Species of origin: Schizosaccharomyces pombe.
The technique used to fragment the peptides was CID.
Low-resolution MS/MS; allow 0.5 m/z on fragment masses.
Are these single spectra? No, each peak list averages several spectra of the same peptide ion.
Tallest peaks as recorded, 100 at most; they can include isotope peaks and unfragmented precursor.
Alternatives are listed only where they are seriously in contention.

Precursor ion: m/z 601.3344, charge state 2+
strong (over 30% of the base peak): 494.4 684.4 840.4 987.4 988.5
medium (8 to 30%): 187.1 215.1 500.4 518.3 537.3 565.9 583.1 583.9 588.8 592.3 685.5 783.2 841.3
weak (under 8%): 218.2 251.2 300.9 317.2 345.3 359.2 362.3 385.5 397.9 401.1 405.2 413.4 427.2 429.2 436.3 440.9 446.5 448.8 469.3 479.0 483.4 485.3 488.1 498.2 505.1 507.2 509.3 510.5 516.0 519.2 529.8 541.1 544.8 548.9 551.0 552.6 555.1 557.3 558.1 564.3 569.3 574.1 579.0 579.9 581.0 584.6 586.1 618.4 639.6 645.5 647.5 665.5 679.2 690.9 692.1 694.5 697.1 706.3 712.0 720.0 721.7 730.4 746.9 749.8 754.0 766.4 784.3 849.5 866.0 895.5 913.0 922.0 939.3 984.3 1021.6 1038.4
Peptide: TLFGVFTFAAK 99%
Modified residues: none
Chemical formula: C60H88N12O14
Calculated monoisotopic mass: 1200.6543 Da
Backbone bonds with an ion: 6 of 10
Taxon: Schizosaccharomyces pombe
Order taken from the database: T1-L2, G4-V5, F8-A9, A10-K11
Fragment matches:
218.2	y2
436.3	y4
537.3	y5
684.4	y6
840.4	y8
987.4	y9
494.4	y9++
215.1	b2
362.3	b3
518.3	b5
401.1	b4-H2O
500.4	b5-H2O
895.5	b8-H2O
187.1	a2
592.3	precursor-H2O++
685.5	y6 isotope
841.3	y8 isotope
988.5	y9 isotope